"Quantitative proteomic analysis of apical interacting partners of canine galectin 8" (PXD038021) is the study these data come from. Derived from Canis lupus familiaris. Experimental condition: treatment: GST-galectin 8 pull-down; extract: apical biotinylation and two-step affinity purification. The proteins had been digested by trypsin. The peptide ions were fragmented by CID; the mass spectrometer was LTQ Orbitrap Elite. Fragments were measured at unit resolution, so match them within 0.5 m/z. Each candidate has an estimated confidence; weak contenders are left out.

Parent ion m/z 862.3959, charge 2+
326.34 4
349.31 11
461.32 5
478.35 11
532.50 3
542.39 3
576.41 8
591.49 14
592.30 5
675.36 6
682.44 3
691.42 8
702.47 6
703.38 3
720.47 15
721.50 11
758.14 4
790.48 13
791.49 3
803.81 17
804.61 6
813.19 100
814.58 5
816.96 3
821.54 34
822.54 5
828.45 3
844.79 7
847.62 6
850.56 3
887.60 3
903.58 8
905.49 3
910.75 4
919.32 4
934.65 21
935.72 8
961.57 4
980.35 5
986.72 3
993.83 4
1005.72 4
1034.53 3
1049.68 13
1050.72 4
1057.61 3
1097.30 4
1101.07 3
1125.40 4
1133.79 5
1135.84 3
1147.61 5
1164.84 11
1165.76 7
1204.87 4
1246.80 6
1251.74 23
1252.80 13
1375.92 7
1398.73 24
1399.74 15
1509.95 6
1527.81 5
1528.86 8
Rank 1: VPEFSDDLTELEC[Carbamidomethyl]R[Methyl]
Est. probability: 0.55
Competing matches: VPEFSDDLTELE[Methyl]C[Carbamidomethyl]R - 0.30
Peaks accounted for (top candidate): 813.19 (y13 2+) | 821.54 (y6) | 1398.73 (y11) | 1251.74 (y10) | 934.65 (y7) | 1399.74 (y11 13C) | 720.47 (y5) | 591.49 (y4) | 1252.80 (y10 13C) | 1049.68 (y8) | 790.48 (b7) | 349.31 (y2) | 1164.84 (y9) | 478.35 (y3) | 935.72 (y7 13C) | 903.58 (b8) | 1165.76 (y9 13C) | 1375.92 (b12) | 702.47 (y5-H2O) | 675.36 (b6) | 1246.80 (b11) | 1509.95 (y12-H2O) | 822.54 (y6 13C) | 1133.79 (b10) | 1147.61 (y9-NH3) | 461.32 (y3-NH3) | 1527.81 (y12) | 592.30 (y4 13C) | 1050.72 (y8 13C) | 326.34 (b3) | 986.72 (b9-H2O) | 791.49 (b7 13C) | 532.50 (a5) | 542.39 (b5-H2O)